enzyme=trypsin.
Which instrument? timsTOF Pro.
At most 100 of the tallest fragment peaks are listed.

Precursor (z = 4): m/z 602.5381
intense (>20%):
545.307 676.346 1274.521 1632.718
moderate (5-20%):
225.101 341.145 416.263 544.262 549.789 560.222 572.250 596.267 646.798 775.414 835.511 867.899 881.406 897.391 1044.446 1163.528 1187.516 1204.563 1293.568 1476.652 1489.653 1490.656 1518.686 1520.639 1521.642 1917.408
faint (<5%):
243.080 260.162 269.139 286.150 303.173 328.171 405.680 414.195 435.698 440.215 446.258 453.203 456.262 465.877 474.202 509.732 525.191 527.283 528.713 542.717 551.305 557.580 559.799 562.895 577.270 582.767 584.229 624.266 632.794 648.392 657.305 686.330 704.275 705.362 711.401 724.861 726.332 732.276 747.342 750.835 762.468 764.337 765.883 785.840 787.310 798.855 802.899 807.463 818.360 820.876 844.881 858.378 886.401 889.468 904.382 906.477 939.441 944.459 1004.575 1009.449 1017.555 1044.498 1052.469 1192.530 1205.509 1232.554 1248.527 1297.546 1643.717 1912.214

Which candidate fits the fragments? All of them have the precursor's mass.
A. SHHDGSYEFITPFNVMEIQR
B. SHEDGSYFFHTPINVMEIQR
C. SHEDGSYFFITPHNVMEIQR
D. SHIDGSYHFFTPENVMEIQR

Answer: D
b and y ions that find a matching peak: 10 for A, 9 for B, 9 for C and 14 for D.

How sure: firm
What each peak is: 225.101 b2 | 286.150 y2-17 | 303.173 y2 | 341.145 internal PEN | 416.263 y3 | 440.215 internal PENV | 453.203 b4 | 474.202 internal ENVM | 545.307 y4 | 596.267 b10^2+ | 646.798 b11^2+ | 676.346 y5 | 750.835 b13-18^2+ | 775.414 y6 | 889.468 y7 | 897.391 b8 | 1044.446 b9 | 1518.686 b13 | 1632.718 b14